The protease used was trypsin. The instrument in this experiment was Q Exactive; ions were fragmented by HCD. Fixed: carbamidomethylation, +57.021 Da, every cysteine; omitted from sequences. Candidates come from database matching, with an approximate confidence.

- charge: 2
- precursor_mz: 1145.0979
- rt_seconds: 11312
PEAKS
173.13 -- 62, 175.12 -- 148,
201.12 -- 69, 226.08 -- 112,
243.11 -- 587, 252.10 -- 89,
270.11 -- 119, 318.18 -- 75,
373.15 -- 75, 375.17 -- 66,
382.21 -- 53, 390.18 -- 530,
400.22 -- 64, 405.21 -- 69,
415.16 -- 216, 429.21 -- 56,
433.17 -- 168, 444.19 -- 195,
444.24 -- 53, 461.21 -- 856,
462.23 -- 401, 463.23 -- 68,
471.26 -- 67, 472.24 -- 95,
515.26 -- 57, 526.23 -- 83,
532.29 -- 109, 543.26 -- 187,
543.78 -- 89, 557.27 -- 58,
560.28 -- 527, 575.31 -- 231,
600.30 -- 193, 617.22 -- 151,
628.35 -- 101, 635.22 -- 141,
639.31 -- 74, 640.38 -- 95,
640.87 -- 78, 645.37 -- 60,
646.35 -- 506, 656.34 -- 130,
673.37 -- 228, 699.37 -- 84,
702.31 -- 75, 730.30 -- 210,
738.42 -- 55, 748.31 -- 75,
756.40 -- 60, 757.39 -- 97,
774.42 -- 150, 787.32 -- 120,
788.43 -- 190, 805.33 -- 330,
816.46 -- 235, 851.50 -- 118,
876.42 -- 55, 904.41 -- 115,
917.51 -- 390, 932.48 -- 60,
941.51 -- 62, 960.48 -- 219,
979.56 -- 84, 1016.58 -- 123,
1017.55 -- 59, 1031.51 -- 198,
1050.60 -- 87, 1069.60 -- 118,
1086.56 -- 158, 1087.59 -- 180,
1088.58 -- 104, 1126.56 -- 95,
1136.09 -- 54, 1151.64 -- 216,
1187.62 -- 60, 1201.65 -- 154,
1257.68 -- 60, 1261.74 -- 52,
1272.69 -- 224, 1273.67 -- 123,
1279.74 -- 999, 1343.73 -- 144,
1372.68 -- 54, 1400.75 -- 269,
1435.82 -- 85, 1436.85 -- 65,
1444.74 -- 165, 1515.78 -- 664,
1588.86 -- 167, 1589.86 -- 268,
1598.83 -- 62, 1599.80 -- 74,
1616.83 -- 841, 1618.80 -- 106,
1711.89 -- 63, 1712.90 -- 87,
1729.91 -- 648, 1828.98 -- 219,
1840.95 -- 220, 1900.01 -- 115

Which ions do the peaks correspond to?
int VT-CO 173.13, int VT 201.12, b(2)-NH3 226.08, b(2) 243.11, int FAV 318.18, b(3)-NH3 373.15, b(3) 390.18, y(4) 405.21, b(4)-NH3 444.19, b(4) 461.21, y(5) 462.23, a(5) 532.29, b(5)-NH3 543.26, b(5) 560.28, y(6) 575.31, y(7)-H2O 628.35, a(6) 645.37, y(7) 646.35, b(6)-NH3 656.34, b(6) 673.37, b(7)-H2O 756.40, b(7)-NH3 757.39, b(7) 774.42, y(9) 816.46, y(10) 917.51, y(21)-H2O++ 941.51, y(11) 1016.58, y(12)-H2O 1069.60, precursor-H2O++ 1136.09, y(13) 1201.65, y(14) 1272.69, y(15) 1343.73, b(14) 1372.68, y(16) 1400.75, y(17) 1515.78, y(18)-H2O 1598.83, y(18)-NH3 1599.80, y(18) 1616.83, y(19)-H2O 1711.89, y(19)-NH3 1712.90, y(19) 1729.91, y(20) 1828.98, y(21) 1900.01

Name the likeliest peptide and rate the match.
1) NQFAVLTN[+0.9840]GAANAVTGIALGGSNK [99%]

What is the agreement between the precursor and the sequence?
With a calculated m/z of 1145.0953, the error comes to +2.3 ppm.

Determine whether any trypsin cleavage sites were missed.
No site was missed.